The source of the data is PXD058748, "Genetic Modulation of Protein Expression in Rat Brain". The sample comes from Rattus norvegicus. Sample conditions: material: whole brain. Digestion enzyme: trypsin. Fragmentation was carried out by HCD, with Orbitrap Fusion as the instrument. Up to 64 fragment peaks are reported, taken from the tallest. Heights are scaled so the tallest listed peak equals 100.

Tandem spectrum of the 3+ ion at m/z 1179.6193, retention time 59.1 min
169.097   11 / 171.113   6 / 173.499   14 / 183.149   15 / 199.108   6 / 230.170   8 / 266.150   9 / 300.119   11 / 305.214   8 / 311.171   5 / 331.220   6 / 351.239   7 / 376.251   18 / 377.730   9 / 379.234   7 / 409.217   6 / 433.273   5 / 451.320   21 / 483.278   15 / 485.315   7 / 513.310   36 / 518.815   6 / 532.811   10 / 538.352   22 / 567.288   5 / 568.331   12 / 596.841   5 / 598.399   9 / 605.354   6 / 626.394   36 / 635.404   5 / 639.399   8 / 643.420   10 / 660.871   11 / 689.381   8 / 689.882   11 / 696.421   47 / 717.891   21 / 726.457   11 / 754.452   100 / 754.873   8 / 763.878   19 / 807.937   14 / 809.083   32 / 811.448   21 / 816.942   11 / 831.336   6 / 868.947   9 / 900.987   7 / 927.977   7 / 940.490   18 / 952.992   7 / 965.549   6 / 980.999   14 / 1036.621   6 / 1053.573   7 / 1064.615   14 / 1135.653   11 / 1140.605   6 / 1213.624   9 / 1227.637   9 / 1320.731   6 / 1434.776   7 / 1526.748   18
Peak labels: 169.097 is internal PA, 171.113 is internal VA, 199.108 is internal PT, 266.150 is internal PAP, 300.119 is internal PSD, 305.214 is cleaved tag, 311.171 is internal PGGV, 376.251 is b1, 377.730 is b4 2+, 379.234 is internal PAPL, 451.320 is y1, 483.278 is b7 2+, 485.315 is a2, 513.310 is b2, 532.811 is b8 2+, 538.352 is y2, 568.331 is b9 2+, 596.841 is b10 2+, 598.399 is a3, 626.394 is b3, 639.399 is y3, 660.871 is b11 2+, 689.381 is b12 2+, 689.882 is b12 2+ isotope, 696.421 is y4, 717.891 is b13 2+, 726.457 is a4, 754.452 is b4, 754.873 is y12-H2O 2+, 763.878 is y12 2+, 807.937 is b15-H2O 2+, 811.448 is y5, 816.942 is b15 2+, 868.947 is y14 2+, 900.987 is b17 2+, 940.490 is y6, 952.992 is y16 2+, 965.549 is b7, 1036.621 is a8, 1053.573 is y7, 1064.615 is b8, 1135.653 is b9, 1140.605 is y8, 1227.637 is y9, 1320.731 is b11, 1434.776 is b13, 1526.748 is y12
Assignment: [TMTpro]-AHLQPGGVAGQGGPTPAPLPSDSSLEDGTSK[TMTpro] (prob. 99%)
Elemental formula: C140[13C]14H248N38[15N]4O52
Calculated monoisotopic mass: 3535.8404 Da
Share of listed intensity explained: 81%
Precursor neutral mass: 3535.836 Da
Order not shown by the fragments: P5-G7, P14-T15, P16-A17, P18-L19, P20-D22